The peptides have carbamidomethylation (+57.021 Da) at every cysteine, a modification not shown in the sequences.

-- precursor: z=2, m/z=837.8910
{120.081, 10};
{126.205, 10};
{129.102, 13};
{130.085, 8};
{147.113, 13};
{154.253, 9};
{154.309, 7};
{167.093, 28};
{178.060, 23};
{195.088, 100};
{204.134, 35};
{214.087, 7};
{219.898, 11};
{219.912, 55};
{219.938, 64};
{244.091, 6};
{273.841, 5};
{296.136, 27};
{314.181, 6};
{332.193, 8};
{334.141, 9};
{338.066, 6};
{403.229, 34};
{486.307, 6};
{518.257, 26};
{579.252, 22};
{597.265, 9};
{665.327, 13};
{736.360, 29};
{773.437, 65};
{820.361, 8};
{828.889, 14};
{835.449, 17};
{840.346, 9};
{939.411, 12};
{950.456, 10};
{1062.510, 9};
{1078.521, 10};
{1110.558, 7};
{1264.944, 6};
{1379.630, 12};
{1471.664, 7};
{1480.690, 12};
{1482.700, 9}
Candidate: GHTDSVQDVAFDAQGK
Confidence: 99%
Could also be: none in contention
Molecular formula: C70H107N21O27
Calculated mass: 1673.7645 Da
Error: +1.7 ppm
Matched intensity: 59%
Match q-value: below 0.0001
From protein: Lissencephaly-1 homolog (Lis-1, Q7KNS3)
Location: 148-163
Neutral mass: 1673.767 Da
Residues whose order the peaks leave open: G1-H2, D4-V6
Explained peaks: 120.08 is Imm-F | 129.10 is y1-H2O | 130.09 is y1-NH3 | 147.11 is y1 | 167.09 is a2 | 195.09 is b2 | 204.13 is y2 | 244.09 is int(QD) | 296.14 is b3 | 314.18 is y3-H2O | 332.19 is y3 | 334.14 is int(AFD) | 403.23 is y4 | 518.26 is y5 | 579.25 is b6-H2O | 597.27 is b6 | 665.33 is y6 | 736.36 is y7 | 828.89 is p-H2O(2+) | 840.35 is b8 | 939.41 is b9 | 950.46 is y9 | 1078.52 is y10 | 1379.63 is y13 | 1480.69 is y14

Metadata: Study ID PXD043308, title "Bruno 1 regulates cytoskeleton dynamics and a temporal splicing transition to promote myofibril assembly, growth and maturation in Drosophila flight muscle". In terms of species, the sample is from Drosophila melanogaster. Conditions of this sample: material: flight muscle. Proteolytic enzyme: trypsin. Run on Q Exactive HF, fragmented with HCD.